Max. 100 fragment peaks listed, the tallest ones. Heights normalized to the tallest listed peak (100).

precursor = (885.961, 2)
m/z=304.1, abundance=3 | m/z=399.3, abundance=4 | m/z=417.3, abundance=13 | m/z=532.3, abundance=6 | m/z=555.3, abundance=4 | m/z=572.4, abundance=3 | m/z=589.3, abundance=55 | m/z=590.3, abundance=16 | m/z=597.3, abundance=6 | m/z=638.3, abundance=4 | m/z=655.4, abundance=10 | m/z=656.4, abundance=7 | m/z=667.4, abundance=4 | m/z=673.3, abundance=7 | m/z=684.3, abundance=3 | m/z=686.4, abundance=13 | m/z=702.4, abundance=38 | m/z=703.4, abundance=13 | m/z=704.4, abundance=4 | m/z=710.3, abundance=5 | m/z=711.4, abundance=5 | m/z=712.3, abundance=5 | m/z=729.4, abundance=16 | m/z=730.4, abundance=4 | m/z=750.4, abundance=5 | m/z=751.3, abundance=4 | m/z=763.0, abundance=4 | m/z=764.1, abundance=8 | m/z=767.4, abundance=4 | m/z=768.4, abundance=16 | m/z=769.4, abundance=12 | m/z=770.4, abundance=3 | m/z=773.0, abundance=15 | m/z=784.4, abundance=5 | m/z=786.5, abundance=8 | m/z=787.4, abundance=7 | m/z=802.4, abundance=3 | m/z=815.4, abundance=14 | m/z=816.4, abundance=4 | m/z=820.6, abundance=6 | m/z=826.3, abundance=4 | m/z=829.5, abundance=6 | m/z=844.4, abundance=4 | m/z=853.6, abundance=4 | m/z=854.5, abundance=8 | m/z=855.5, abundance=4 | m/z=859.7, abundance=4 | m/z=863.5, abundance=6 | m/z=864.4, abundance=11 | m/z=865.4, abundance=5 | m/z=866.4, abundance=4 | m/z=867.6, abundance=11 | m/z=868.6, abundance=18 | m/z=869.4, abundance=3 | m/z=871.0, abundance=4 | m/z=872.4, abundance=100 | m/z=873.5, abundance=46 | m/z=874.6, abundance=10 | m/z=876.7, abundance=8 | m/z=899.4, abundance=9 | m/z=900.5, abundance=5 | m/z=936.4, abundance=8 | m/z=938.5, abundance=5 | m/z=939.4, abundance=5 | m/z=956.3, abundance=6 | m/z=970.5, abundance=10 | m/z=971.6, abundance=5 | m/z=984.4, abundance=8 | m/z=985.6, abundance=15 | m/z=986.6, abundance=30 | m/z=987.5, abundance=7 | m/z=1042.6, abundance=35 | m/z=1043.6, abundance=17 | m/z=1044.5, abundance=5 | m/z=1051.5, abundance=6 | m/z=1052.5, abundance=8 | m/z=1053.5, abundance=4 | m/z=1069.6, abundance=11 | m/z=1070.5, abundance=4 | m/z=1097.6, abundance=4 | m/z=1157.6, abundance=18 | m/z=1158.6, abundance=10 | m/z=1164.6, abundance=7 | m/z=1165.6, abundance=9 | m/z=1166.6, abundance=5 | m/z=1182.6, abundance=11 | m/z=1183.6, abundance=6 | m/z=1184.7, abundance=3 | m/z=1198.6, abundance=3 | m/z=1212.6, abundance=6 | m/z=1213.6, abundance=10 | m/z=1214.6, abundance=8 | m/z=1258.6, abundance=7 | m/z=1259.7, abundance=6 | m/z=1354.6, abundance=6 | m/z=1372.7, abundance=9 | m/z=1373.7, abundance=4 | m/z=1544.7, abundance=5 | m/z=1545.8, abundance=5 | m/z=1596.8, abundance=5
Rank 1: LLGDNTDGIGLLGDLER
Match probability: 99%
Alternatives: none
Modifications: none
Chemical formula: C75H127N21O28
Monoisotopic mass: 1769.9159 Da
Cleavages seen: 15 of 16
Neutral mass: 1769.907 Da
Peak assignments: 872.4: y8, 589.3: y5, 873.5: y8 M+1, 702.4: y6, 1042.6: y10, 1157.6: y11, 1043.6: y10 M+1, 729.4: b7, 768.4: b8-H2O, 590.3: y5 M+1, 985.6: y9, 773.0: y15(2+), 815.4: y7, 703.4: y6 M+1, 417.3: y3, 1182.6: b12, 1069.6: b11, 1158.6: y11 M+1, 899.4: b9, 1165.6: b12-NH3, 1372.7: y13, 1052.5: b11-NH3, 786.5: b8, 854.5: y8-H2O, 1258.6: y12, 1164.6: b12-H2O, 829.5: y16(2+), 1051.5: b11-H2O, 597.3: b6-NH3, 532.3: y4, 1259.7: y12 M+1, 1183.6: b12 M+1, 900.5: b9 M+1, 711.4: b7-H2O, 1544.7: y15, 938.5: b10-H2O, 1166.6: b12-NH3 M+1, 1596.8: b16, 1545.8: y15 M+1, 1070.5: b11 M+1, 730.4: b7 M+1, 816.4: y7 M+1, 1373.7: y13 M+1, 1053.5: b11-NH3 M+1, 684.3: y6-H2O, 304.1: y2

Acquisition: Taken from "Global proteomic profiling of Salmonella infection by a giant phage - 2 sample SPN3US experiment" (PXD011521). Digested with trypsin. The mass spectrometer used for acquisition was LTQ Orbitrap Velos. Fragment tolerance: 0.5 m/z.